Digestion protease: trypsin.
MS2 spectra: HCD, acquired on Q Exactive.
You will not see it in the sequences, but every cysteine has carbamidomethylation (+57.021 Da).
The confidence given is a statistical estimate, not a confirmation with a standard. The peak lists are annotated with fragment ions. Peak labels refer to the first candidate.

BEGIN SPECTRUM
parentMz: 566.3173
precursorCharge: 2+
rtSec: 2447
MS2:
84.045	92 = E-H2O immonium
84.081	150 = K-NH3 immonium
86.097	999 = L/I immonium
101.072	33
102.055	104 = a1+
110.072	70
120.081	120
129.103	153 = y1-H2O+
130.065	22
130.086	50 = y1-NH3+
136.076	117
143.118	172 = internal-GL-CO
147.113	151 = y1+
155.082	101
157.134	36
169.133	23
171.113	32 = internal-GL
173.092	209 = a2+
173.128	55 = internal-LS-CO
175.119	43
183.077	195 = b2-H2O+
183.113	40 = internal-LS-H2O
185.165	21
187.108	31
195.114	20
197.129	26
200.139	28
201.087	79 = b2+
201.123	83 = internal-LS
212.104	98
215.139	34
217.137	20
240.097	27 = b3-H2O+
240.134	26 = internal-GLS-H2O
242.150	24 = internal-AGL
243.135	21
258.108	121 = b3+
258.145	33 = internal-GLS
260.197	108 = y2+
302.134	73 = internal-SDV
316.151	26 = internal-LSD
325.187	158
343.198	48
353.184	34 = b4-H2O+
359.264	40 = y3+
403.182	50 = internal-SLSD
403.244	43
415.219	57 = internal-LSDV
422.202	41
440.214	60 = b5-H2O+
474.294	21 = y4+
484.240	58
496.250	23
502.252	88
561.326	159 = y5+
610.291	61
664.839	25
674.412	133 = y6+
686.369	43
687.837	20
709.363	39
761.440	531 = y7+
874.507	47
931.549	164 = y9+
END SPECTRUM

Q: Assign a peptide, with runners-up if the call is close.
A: EAGLSLSDVIK [near certain, 99%]

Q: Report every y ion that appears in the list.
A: y1, y2, y3, y4, y5, y6, y7 and y9.

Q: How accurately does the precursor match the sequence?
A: Taking 566.3164 as the calculated m/z, the error equals +1.5 ppm.

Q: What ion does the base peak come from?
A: m/z 86.097 is L/I immonium: the immonium ion of leucine or isoleucine.

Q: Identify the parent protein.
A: Endoribonuclease L-PSP (ANACAC_01031, B0MBL0, Anaerostipes caccae), residues 93 to 103.